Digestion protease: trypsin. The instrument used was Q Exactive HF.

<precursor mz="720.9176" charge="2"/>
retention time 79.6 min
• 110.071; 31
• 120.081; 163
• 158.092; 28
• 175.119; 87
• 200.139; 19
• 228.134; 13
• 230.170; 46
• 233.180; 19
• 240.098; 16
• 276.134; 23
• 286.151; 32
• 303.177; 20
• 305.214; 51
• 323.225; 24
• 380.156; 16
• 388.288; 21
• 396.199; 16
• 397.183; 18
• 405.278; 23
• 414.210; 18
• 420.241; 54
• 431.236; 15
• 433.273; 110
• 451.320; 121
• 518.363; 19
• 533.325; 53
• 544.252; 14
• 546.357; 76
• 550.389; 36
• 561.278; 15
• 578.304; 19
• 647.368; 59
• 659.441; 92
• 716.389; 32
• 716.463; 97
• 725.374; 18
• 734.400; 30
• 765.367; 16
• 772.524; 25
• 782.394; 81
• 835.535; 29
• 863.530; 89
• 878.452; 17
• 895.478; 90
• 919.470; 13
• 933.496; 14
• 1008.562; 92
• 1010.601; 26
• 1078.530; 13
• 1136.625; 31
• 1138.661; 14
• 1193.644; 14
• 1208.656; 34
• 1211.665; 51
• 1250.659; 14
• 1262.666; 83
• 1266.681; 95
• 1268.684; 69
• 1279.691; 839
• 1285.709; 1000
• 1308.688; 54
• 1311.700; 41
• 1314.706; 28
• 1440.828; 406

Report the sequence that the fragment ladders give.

For precursor m/z 720.9176 and charge 2+: neutral mass 1439.821 Da.

With water plus a proton (19.018) as the starting point, the y ladder from the C-terminus reads:
y1 175.119: +156.101 = R
y2 303.177: +128.058 = Q
y3 431.236: +128.059 = Q
y4 578.304: +147.068 = F
y5 725.374: +147.070 = F
y6 782.394: +57.020 = G
y7 895.478: +113.084 = L/I
y8 1008.562: +113.084 = L/I
From the final y ion to the whole peptide (MH+): 432.27 = Q with the terminal +304.21

b series, N-terminal residue first, counted from a proton (1.007):
b1 433.273: +432.266 = Q with the terminal +304.21
b2 546.357: +113.084 = L/I
b3 659.441: +113.084 = L/I
b4 716.463: +57.022 = G
b5 863.530: +147.067 = F
b6 1010.601: +147.071 = F
b7 1138.661: +128.060 = Q
Last b ion to whole peptide (MH+, less water): 284.16 = a mass that would fit Q + R

The peptide matched here is (tmtpro)-QILGFFQQR; its mass is calculated as 1439.821 Da. The masses do not tell L from I, so that choice is not read from the ladders.

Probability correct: 0.99
Identified fragments:
immonium F	120.081
y1-NH3	158.092
y1	175.119
y2-NH3	286.151
y2	303.177
tag ion	305.214
a1	405.278
y3-NH3	414.210
y3	431.236
b1	433.273
a2	518.363
b2	546.357
y4-NH3	561.278
y4	578.304
b3	659.441
b4	716.463
y5	725.374
y6-NH3	765.367
y6	782.394
a5	835.535
b5	863.530
y7-NH3	878.452
y7	895.478
y8	1008.562
b6	1010.601
b7	1138.661
parent	1440.828